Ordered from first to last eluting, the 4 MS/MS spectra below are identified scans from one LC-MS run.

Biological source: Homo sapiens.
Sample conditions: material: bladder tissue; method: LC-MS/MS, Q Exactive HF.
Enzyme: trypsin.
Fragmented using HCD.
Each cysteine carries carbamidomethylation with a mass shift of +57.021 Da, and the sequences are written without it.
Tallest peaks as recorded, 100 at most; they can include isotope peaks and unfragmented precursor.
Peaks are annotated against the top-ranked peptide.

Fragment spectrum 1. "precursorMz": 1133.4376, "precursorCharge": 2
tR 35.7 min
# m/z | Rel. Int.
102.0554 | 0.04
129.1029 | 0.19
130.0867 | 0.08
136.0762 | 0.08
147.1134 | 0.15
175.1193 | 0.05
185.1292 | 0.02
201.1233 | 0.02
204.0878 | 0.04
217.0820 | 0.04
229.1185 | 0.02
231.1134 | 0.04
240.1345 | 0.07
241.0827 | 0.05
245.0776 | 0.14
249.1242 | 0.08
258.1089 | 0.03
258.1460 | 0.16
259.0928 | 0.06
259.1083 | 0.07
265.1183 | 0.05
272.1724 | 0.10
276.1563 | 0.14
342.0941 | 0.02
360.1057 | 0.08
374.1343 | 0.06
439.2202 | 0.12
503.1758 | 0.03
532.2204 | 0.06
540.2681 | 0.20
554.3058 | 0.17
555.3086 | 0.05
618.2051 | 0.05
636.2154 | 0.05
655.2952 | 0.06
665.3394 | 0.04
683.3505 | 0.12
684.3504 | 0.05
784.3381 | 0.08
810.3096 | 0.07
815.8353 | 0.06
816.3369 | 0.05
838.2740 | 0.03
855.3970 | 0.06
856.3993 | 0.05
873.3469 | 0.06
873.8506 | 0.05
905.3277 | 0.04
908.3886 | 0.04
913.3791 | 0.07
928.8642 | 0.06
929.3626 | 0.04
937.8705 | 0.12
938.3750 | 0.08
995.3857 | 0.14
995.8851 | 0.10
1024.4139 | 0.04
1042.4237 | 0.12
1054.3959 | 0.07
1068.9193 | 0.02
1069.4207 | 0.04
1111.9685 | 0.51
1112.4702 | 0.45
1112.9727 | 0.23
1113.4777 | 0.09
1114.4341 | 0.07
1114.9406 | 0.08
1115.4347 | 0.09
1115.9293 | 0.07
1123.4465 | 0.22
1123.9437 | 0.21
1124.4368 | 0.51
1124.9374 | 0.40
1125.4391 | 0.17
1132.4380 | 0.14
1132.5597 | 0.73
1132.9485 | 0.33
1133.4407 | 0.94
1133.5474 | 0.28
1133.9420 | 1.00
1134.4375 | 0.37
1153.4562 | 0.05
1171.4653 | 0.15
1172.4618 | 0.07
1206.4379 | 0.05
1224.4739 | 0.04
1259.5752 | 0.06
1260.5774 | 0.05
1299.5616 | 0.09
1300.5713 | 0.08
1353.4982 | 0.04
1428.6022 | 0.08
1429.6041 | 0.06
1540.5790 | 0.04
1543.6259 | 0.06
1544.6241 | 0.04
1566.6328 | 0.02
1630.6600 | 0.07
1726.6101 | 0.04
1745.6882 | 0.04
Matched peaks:
147.1134 → y1
276.1563 → y2
439.2202 → y3
540.2681 → y4
655.2952 → y5
784.3381 → y6
913.3791 → y7
1042.4237 → y8
1171.4653 → y9
1299.5616 → y10
1428.6022 → y11
1543.6259 → y12
1630.6600 → y13
815.8353 → y13^2
1745.6882 → y14
873.3469 → y14^2
937.8705 → y15^2
995.3857 → y16^2
1068.9193 → y17^2
636.2154 → b5
838.2740 → b7
1353.4982 → b11
1726.6101 → b14
129.1029 → y1-18
130.0867 → y1-17
258.1460 → y2-18
1024.4139 → y8-18
1153.4562 → y9-18
928.8642 → y15-18^2
259.1083 → b2-18
374.1343 → b3-18
503.1758 → b4-18
618.2051 → b5-18
1206.4379 → b10-18
905.3277 → b15-18^2
102.0554 → a1
249.1242 → a2
1124.4368 → parent-18^2
1133.4407 → parent^2
217.0820 → int(DT)
241.0827 → int(EE-18)
245.0776 → int(DE)
259.0928 → int(EE)
265.1183 → int(TY)
342.0941 → int(DED-18)
360.1057 → int(DED)
136.0762 → Imm-Y
816.3369 → y13^2 iso1
873.8506 → y14^2 iso1
929.3626 → y15-18^2 iso1
938.3750 → y15^2 iso1
995.8851 → y16^2 iso1
1069.4207 → y17^2 iso1
1124.9374 → parent-18^2 iso1
1125.4391 → parent-18^2 iso2
1133.9420 → parent^2 iso1
1134.4375 → parent^2 iso2
1172.4618 → y9 iso1
1300.5713 → y10 iso1
1429.6041 → y11 iso1
1544.6241 → y12 iso1
First choice: EFDEDSDEKEEEEDTYEK
Probability: 0.99
Close rivals: n/a

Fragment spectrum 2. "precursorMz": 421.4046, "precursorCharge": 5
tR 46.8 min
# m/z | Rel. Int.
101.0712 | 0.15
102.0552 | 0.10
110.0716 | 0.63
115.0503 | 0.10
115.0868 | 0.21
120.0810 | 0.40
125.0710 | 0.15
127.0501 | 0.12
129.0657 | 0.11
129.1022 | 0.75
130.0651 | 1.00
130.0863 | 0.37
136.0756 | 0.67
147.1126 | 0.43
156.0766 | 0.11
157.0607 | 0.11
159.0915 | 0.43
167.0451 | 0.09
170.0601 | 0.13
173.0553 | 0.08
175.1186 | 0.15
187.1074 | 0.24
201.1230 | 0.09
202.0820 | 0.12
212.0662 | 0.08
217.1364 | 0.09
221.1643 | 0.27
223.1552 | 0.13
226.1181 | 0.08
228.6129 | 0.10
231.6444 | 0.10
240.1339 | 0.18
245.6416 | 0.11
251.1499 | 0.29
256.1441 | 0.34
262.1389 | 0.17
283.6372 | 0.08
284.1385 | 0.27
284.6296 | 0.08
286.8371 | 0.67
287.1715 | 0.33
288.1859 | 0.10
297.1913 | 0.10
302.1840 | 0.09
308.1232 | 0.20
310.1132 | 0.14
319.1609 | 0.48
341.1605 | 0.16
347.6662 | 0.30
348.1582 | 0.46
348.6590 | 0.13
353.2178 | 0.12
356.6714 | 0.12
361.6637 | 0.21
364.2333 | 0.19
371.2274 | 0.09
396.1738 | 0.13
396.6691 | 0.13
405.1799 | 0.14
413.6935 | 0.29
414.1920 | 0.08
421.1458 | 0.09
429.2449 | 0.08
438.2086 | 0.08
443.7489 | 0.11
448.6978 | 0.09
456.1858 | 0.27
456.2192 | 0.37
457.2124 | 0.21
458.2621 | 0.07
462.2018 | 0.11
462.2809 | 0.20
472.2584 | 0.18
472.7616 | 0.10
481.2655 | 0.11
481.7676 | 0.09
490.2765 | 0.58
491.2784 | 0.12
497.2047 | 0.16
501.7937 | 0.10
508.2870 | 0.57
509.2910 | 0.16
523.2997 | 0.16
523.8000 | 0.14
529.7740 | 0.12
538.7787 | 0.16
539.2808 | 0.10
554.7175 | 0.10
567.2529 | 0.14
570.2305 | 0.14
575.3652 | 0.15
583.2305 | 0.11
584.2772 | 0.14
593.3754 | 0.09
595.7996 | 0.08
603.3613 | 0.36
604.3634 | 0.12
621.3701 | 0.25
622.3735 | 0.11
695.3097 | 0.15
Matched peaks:
147.1126 → y1
262.1389 → y2
319.1609 → y3
456.2192 → y4
228.6129 → y4^2
584.2772 → y5
356.6714 → y6^2
413.6935 → y7^2
457.2124 → y8^2
371.2274 → b3
508.2870 → b4
621.3701 → b5
481.2655 → b8^2
538.7787 → b9^2
595.7996 → b10^2
129.1022 → y1-18
130.0863 → y1-17
438.2086 → y4-18
567.2529 → y5-17
283.6372 → y5-18^2
695.3097 → y6-17
347.6662 → y6-18^2
348.1582 → y6-17^2
405.1799 → y7-17^2
448.6978 → y8-17^2
240.1339 → b2-18
353.2178 → b3-18
490.2765 → b4-18
245.6416 → b4-18^2
603.3613 → b5-18
302.1840 → b5-18^2
443.7489 → b7-18^2
472.2584 → b8-18^2
529.7740 → b9-18^2
102.0552 → a1
593.3754 → a5
173.0553 → int(GD)
202.0820 → int(NS)
223.1552 → int(LH-28)
251.1499 → int(LH)
256.1441 → int(PW-28)
284.1385 → int(PW)
310.1132 → int(HGD)
341.1605 → int(PWG)
364.2333 → int(LHI)
456.1858 → int(PWGD)
570.2305 → int(PWGDN)
101.0712 → Imm-Q
110.0716 → Imm-H
159.0915 → Imm-W
348.6590 → y6-17^2 iso1
414.1920 → y7^2 iso1
472.7616 → b8-18^2 iso1
481.7676 → b8^2 iso1
491.2784 → b4-18 iso1
509.2910 → b4 iso1
539.2808 → b9^2 iso1
604.3634 → b5-18 iso1
622.3735 → b5 iso1
First choice: EKLHIPWGDNSNQQHGDK
Probability: 0.99
Close rivals: n/a

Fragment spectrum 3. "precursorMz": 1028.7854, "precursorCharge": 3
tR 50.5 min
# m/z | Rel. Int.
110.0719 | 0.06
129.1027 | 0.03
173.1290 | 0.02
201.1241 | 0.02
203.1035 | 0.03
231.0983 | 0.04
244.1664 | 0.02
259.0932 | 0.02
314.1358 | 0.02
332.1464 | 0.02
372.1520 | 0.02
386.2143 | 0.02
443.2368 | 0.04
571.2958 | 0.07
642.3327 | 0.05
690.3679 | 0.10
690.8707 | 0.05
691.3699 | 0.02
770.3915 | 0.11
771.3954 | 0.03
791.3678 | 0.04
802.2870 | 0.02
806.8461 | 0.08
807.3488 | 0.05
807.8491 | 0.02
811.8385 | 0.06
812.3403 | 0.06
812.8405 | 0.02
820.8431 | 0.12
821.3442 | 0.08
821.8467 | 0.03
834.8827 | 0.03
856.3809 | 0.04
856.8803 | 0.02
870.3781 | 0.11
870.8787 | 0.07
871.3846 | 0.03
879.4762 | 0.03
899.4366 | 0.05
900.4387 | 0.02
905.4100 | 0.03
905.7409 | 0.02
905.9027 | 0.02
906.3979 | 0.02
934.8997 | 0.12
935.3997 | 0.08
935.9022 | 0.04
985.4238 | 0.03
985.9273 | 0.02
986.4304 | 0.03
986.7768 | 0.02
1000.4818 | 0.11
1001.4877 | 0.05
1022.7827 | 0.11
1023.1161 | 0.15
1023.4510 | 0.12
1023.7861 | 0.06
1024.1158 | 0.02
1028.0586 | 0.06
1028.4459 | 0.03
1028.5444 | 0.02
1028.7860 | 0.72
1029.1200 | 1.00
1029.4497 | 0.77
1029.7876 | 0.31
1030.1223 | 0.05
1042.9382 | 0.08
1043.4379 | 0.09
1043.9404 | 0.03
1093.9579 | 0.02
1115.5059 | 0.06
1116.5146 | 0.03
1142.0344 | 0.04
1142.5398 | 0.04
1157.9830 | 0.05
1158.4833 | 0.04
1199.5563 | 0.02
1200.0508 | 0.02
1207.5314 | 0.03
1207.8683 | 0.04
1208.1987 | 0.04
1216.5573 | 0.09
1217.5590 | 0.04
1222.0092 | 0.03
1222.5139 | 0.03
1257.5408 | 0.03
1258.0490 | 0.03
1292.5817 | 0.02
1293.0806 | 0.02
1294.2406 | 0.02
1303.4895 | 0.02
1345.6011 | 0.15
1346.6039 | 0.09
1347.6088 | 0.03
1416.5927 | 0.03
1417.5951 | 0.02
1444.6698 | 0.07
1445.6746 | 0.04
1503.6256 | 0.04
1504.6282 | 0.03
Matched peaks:
386.2143 → y4
443.2368 → y5
571.2958 → y7
642.3327 → y8
770.3915 → y10
899.4366 → y11
1000.4818 → y12
1115.5059 → y13
1216.5573 → y14
1345.6011 → y15
1444.6698 → y16
791.3678 → y17^2
834.8827 → y18^2
1142.0344 → y23^2
1199.5563 → y24^2
1292.5817 → y26^2
372.1520 → b5
802.2870 → b9
1416.5927 → b14
1503.6256 → b15
820.8431 → b16^2
870.3781 → b17^2
934.8997 → b18^2
985.4238 → b19^2
1042.9382 → b20^2
1157.9830 → b22^2
1222.0092 → b24^2
1257.5408 → b25^2
811.8385 → b16-18^2
1022.7827 → parent-18^3
1028.7860 → parent^3
173.1290 → int(LS-28)
201.1241 → int(LS)
203.1035 → int(ET-28)
231.0983 → int(ET)
110.0719 → Imm-H
771.3954 → y10 iso1
812.3403 → b16-18^2 iso1
812.8405 → b16-18^2 iso2
821.3442 → b16^2 iso1
821.8467 → b16^2 iso2
870.8787 → b17^2 iso1
871.3846 → b17^2 iso2
900.4387 → y11 iso1
935.3997 → b18^2 iso1
935.9022 → b18^2 iso2
985.9273 → b19^2 iso1
986.4304 → b19^2 iso2
1001.4877 → y12 iso1
1023.1161 → parent-18^3 iso1
1023.4510 → parent-18^3 iso2
1023.7861 → parent-18^3 iso3
1029.1200 → parent^3 iso1
1029.4497 → parent^3 iso2
1029.7876 → parent^3 iso3
1043.4379 → b20^2 iso1
1043.9404 → b20^2 iso2
1116.5146 → y13 iso1
1142.5398 → y23^2 iso1
1158.4833 → b22^2 iso1
1200.0508 → y24^2 iso1
1217.5590 → y14 iso1
1222.5139 → b24^2 iso1
1258.0490 → b25^2 iso1
1293.0806 → y26^2 iso1
1346.6039 → y15 iso1
1347.6088 → y15 iso2
1417.5951 → b14 iso1
1445.6746 → y16 iso1
1504.6282 → b15 iso1
First choice: AGAGDEADDERSELSHVETDTEGAAGAGPGGR
Probability: 0.99
Close rivals: n/a

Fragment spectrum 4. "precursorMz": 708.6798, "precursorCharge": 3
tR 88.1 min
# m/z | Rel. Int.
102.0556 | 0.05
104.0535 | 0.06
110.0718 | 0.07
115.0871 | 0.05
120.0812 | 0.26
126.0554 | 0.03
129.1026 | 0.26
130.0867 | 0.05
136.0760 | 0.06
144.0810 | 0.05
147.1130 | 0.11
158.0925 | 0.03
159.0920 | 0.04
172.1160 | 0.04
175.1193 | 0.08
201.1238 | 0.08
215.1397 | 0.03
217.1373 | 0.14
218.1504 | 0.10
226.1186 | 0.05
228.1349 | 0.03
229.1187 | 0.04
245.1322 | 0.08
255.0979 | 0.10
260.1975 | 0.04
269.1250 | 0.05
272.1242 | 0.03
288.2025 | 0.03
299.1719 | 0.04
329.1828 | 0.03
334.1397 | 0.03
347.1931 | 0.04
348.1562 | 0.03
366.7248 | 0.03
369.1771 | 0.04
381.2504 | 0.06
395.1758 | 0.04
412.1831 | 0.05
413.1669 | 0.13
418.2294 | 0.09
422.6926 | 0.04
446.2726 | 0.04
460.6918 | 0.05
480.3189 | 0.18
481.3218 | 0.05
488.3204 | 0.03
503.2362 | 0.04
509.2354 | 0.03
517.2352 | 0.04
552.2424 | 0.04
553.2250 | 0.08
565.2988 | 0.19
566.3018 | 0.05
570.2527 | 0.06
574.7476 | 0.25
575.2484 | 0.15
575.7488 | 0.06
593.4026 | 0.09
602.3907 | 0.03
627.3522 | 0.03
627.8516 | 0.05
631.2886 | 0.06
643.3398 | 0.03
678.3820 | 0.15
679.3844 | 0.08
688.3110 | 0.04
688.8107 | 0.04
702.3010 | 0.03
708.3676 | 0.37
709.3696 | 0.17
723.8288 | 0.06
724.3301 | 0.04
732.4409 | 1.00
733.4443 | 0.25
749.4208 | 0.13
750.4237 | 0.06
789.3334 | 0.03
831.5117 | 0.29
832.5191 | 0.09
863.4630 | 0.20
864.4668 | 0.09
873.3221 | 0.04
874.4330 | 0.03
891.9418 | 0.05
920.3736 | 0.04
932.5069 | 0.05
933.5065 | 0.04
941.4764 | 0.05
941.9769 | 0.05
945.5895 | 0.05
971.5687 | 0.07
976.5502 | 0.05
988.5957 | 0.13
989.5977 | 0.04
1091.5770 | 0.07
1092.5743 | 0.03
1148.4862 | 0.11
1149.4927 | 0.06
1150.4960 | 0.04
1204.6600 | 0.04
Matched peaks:
147.1130 → y1
218.1504 → y2
347.1931 → y3
418.2294 → y4
565.2988 → y5
678.3820 → y6
749.4208 → y7
863.4630 → y8
976.5502 → y9
1091.5770 → y10
1204.6600 → y11
702.3010 → b5
789.3334 → b6
395.1758 → b6^2
920.3736 → b7
460.6918 → b7^2
517.2352 → b8^2
1148.4862 → b9
574.7476 → b9^2
631.2886 → b10^2
688.3110 → b11^2
723.8288 → b12^2
129.1026 → y1-18
130.0867 → y1-17
201.1238 → y2-17
329.1828 → y3-18
272.1242 → int(AEA)
299.1719 → int(INA)
348.1562 → int(FAE)
102.0556 → Imm-E
104.0535 → Imm-M
110.0718 → Imm-H
120.0812 → Imm-F
566.3018 → y5 iso1
575.2484 → b9^2 iso1
575.7488 → b9^2 iso2
679.3844 → y6 iso1
688.8107 → b11^2 iso1
724.3301 → b12^2 iso1
750.4237 → y7 iso1
864.4668 → y8 iso1
1092.5743 → y10 iso1
1149.4927 → b9 iso1
1150.4960 → b9 iso2
First choice: FKECHSMLDINALFAEAK
Probability: 0.99
Close rivals: n/a